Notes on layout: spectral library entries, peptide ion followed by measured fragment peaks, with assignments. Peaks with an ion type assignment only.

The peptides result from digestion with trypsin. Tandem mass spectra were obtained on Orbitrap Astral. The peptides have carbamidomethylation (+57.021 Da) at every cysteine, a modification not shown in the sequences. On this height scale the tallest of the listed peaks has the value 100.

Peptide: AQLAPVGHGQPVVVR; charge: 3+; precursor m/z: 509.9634
110.071|41 [imm(H)]  175.119|47 [y1+]  183.076|33 [b2-NH3+]  195.088|24 [GH internal]
200.103|85 [b2+]  313.187|26 [b3+]  474.771|43 [y9++]  569.375|25 [y5+]
572.832|100 [y11++]  608.355|27 [y12++]  754.456|55 [y7+]  948.539|23 [y9+]
How sure: 99%

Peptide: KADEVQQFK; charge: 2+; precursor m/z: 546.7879
120.081|19 [imm(F)]  129.102|100 [y1-H2O+]  130.086|16 [y1-NH3+]  147.113|27 [y1+]
182.129|4 [b2-H2O+]  183.113|7 [b2-NH3+]  200.139|12 [b2+]  257.124|3 [QQ internal]
276.170|5 [y2-H2O+]  294.181|27 [y2+]  298.140|3 [b3-NH3+]  315.166|14 [b3+]
316.114|3 [ADE internal]  336.171|6 [b6++]  400.200|3 [b7++]  404.229|6 [y3-H2O+]
405.213|8 [y3-NH3+]  422.239|12 [y3+]  426.198|3 [b4-H2O+]  444.209|8 [b4+]
515.281|5 [a5+]  532.287|3 [y4-H2O+]  533.272|7 [y4-NH3+]  537.781|7 [precursor-H2O++]
538.274|58 [precursor-NH3++]  543.277|10 [b5+]  550.298|11 [y4+]  649.366|17 [y5+]
654.308|7 [b6-NH3+]  671.335|14 [b6+]  778.408|17 [y6+]  782.366|5 [b7-NH3+]
799.393|15 [b7+]  893.436|44 [y7+]  918.468|3 [a8+]  946.462|8 [b8+]
964.472|64 [y8+]
How sure: 99%